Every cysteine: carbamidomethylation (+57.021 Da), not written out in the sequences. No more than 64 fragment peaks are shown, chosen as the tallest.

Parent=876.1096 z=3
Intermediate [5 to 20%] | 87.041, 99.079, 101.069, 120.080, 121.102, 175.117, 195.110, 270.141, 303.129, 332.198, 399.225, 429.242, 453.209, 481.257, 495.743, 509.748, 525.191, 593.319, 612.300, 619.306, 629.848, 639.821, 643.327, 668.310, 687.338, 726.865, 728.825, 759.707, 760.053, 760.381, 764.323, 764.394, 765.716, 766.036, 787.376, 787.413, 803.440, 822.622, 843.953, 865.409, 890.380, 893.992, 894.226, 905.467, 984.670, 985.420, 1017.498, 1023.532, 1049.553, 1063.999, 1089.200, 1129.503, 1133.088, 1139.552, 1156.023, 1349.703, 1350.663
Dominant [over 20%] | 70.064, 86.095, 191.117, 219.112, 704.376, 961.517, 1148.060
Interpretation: AFIPPFDHPDVIMGQGTVGMEIVR, 0.90
Formula: C119H184N30O33S2
Calculated mass: 2625.3084 Da
Precursor mass error: -0.5 ppm
Cleavages seen: 8 of 23
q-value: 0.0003
Source protein: Threonine dehydratase (L484_022629, W9RGL2)
Precursor neutral mass: 2625.307 Da
Order not shown by the fragments: A1-F2, P5-I12, M13-Q15, G16-T17, G19-V23
Marked peaks:
70.064 → immonium P
86.095 → immonium L/I
120.080 → immonium F
175.117 → y1
191.117 → a2
219.112 → b2
332.198 → b3
429.242 → b4
481.257 → y9^2
687.338 → y6-NH3
704.376 → y6
760.381 → b14-H2O^2
803.440 → y7
961.517 → y9
1139.552 → y21-NH3^2
1148.060 → y21^2
1349.703 → b12

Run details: The biological material was derived from Morus alba. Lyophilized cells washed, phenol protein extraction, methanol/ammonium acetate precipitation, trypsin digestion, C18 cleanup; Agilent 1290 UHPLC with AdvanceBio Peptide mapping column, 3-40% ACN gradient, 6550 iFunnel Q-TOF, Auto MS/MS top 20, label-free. The sample: material: suspension culture cells; extract: total protein, phenol extraction, tryptic digest; treatment: control (unelicited); time: 72 h. Enzyme used for proteolysis: trypsin. Recorded with CID fragmentation (instrument: 6550 iFunnel Q-TOF LC/MS).